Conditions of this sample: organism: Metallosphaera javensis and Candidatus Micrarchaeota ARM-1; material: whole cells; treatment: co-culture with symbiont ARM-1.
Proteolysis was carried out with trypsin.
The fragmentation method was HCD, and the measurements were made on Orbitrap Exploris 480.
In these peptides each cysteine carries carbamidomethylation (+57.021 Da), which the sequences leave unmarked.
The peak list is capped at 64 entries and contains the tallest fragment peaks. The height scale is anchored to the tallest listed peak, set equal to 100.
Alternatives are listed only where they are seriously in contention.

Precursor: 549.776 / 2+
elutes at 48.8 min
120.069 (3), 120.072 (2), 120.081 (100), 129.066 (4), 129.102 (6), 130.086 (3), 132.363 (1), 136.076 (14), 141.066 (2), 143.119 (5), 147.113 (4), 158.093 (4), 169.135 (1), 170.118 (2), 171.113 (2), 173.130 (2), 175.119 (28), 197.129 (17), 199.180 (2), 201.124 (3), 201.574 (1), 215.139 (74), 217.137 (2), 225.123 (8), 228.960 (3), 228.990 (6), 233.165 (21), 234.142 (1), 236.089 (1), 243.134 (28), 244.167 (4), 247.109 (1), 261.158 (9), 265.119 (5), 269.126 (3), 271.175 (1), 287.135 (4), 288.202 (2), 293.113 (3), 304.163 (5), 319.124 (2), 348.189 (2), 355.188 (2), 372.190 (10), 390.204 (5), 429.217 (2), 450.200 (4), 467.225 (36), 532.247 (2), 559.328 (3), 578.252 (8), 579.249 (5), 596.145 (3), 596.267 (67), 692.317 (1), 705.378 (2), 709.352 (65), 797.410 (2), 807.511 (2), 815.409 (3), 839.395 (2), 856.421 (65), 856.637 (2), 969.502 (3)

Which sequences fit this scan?
ELFLEYER
Est. probability: 99%
Runners-up: none close

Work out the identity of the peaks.
immonium F	120.081
a(2)+	215.139
y(4)+	596.267
y(6)+	856.421
y(5)+	709.352
y(3)+	467.225
b(2)+	243.134
y(1)+	175.119
int LF-CO	233.165
immonium Y	136.076
b(3)-H2O+	372.190
int LF	261.158
y(4)-H2O+	578.252
b(2)-H2O+	225.123
b(3)+	390.204
y(2)+	304.163
int EY-CO	265.119
y(3)-NH3+	450.200
y(1)-NH3+	158.093
y(2)-NH3+	287.135
int EY	293.113
y(7)+	969.502
y(6)-NH3+	839.395

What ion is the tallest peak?
At m/z 120.081 the ion is immonium F, which denotes the immonium ion of phenylalanine.